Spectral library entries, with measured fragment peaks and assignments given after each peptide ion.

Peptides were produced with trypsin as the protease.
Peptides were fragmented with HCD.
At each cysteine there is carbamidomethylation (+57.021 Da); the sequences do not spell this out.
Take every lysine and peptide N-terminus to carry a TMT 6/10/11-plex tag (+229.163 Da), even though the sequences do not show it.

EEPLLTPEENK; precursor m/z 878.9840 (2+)
```
136.075; 8
146.062; 5
173.148; 6
174.057; 7
188.158; 8
230.169; 100 intact tag
255.107; 7
331.216; 15 a1
359.211; 33 b1
370.134; 18
376.273; 35 y1
384.149; 8
447.310; 20
460.258; 25 a2
488.252; 51 b2
490.315; 17 y2
499.175; 8
516.202; 8
575.367; 11
585.304; 15 b3
614.201; 9
619.357; 15 y3
670.393; 20 a4
676.379; 9
676.881; 12
677.382; 14
698.387; 36 b4
733.892; 13
734.394; 18
734.895; 25
738.430; 19
739.433; 22
750.352; 8
783.476; 11 a5
804.276; 12
805.280; 23
806.279; 25
811.470; 32 b5
837.497; 7
838.500; 9
845.450; 80 y5
868.481; 6
894.507; 10 b6-H2O
902.470; 8
912.518; 21 b6
946.497; 27 y6
950.580; 6
951.583; 11
1059.580; 12 y7
1194.628; 6
1195.634; 9
1196.636; 10
1269.717; 20 y9
1309.652; 6
1310.654; 9
1311.659; 13
1353.594; 6
1398.597; 9
1399.597; 14
1581.698; 9
1584.704; 7
1598.722; 21
1599.718; 44
1601.723; 27
```
Reliability: near certain, 99%

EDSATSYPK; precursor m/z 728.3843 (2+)
```
110.070; 9
136.075; 6 Y immonium
173.148; 6
175.155; 4
176.158; 5
186.152; 4
188.158; 6
230.169; 95 intact tag
239.112; 7
286.174; 4
313.242; 4
316.197; 5
318.211; 5
330.268; 3
331.216; 11 a1
359.211; 14 b1
376.273; 43 y1
383.226; 6
402.253; 5
473.292; 3
473.325; 100 y2
474.237; 39 b2
489.357; 5
490.315; 34
523.813; 5
533.273; 5 a3
537.308; 5
537.809; 7
540.330; 5
561.268; 18 b3
604.309; 9 a4
627.374; 10
632.304; 19 b4
636.387; 14 y3
641.413; 4
684.393; 6
689.323; 5
705.356; 7 a5
706.371; 3
710.408; 4
711.396; 4
715.340; 6 b5-H2O
719.380; 9 parent-H2O^2
723.419; 14 y4
733.351; 22 b5
776.353; 4
784.362; 4
792.388; 10 a6
802.372; 26 b6-H2O
820.382; 38 b6
824.464; 11 y5
895.500; 6 y6
937.440; 6
955.449; 22 a7
965.434; 20 b7-H2O
982.533; 14 y7
983.445; 25 b7
1074.611; 3
1097.561; 7 y8
1226.599; 5
1280.625; 5
1297.638; 7
1298.636; 25
1300.646; 17
```
Reliability: near certain, 99%

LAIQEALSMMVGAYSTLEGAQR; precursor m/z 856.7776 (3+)
```
120.080; 22
136.075; 24 Y immonium
155.069; 23
158.091; 11 y1-NH3
175.118; 75 y1
230.169; 63 intact tag
254.148; 17
258.107; 11 internal EGA
273.211; 25
301.205; 36
305.158; 19
328.219; 31
372.242; 30
392.739; 98
414.289; 32 b2
428.258; 72
431.233; 48 y4
459.274; 28
485.300; 12
507.311; 13
519.309; 34
527.372; 66 b3
528.315; 24
528.817; 25
560.273; 16 y5
606.340; 45
655.428; 64 b4
673.355; 16 y6
707.426; 11
719.422; 29
736.427; 17
774.403; 17 y7
784.469; 100 b5
848.463; 56
861.435; 45 y8
865.472; 15
895.443; 31
968.589; 17 b7
977.506; 40
995.513; 18
1024.498; 38 y9
1037.612; 75 b8-H2O
1055.618; 28 b8
1056.624; 29 b8 isotope
1065.547; 15
1090.585; 15
1095.531; 17 y10
1107.595; 12
1108.600; 15
1152.557; 78 y11
1168.649; 19 b9-H2O
1251.624; 24 y12
1252.626; 26 y12 isotope
1255.666; 12
1341.695; 12
1342.698; 26
1382.662; 15 y13
1383.669; 16 y13 isotope
1412.731; 11
1413.736; 34
1484.768; 27
1555.803; 47
1556.804; 99
1558.816; 50
```
Reliability: near certain, 98%

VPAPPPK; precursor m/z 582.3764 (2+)
```
110.071; 14
120.080; 2
136.075; 2
141.101; 4
167.117; 2
169.096; 7
173.148; 5
175.118; 2
175.155; 3
176.158; 6
186.152; 3
188.158; 7
195.112; 3
229.165; 3
230.169; 100 intact tag
248.179; 16
266.149; 1 internal PAP
273.211; 2
285.693; 5
286.194; 6
301.206; 2
301.242; 25 a1
329.237; 23 b1
334.218; 2 y4^2
334.720; 4
358.227; 2
376.274; 20 y1
390.199; 2
392.194; 2
414.253; 1
426.289; 2 b2
433.295; 2
469.331; 2 a3
473.326; 15 y2
497.325; 4 b3
498.329; 4
510.304; 2
511.308; 2
514.314; 4
547.290; 1
548.287; 2
555.378; 2
560.320; 2
570.377; 15 y3
571.381; 18
579.328; 2
587.367; 4
667.430; 18 y4
668.433; 30
674.434; 2
675.438; 2
739.470; 2
740.471; 2
774.506; 2
808.437; 2
836.520; 3
837.522; 4
838.456; 3
936.531; 2
937.523; 2
991.543; 2
993.557; 2
1007.571; 5
1008.567; 13
```
Reliability: near certain, 99%

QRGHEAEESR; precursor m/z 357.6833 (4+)
```
110.067; 5
110.070; 100 H immonium
116.070; 4
124.038; 3
134.579; 3
155.080; 4
156.076; 8
158.091; 6 y1-NH3
170.120; 19
175.118; 14 y1
175.906; 3
195.086; 5 internal GH
199.122; 3
209.102; 3
220.002; 4
227.476; 25
230.169; 23 intact tag
236.808; 4 b4^3
239.651; 4
245.123; 5 y2-NH3
257.667; 4 b2^2
262.150; 22 y2
270.489; 4
276.041; 5
279.821; 4 b5^3
286.007; 3
286.178; 4 b3^2
287.004; 4
287.190; 6
288.004; 12
288.165; 6
303.499; 4 b6^3
304.019; 4
306.015; 5
324.503; 3
327.162; 5
332.196; 7
340.003; 27
340.709; 45
342.017; 4
344.177; 4
346.709; 6
352.691; 4
354.707; 38 b4^2
360.027; 22
367.227; 3
373.179; 5 y3-H2O
376.078; 4
376.274; 8
391.190; 13 y3
397.232; 3
401.709; 5
405.230; 12
419.228; 19 b5^2
440.747; 4
454.746; 4 b6^2
484.212; 3
491.298; 6
502.221; 7 y4-H2O
520.232; 12 y4
571.346; 6 b3
595.311; 4
641.284; 3
1371.641; 4
```
Reliability: near certain, 99%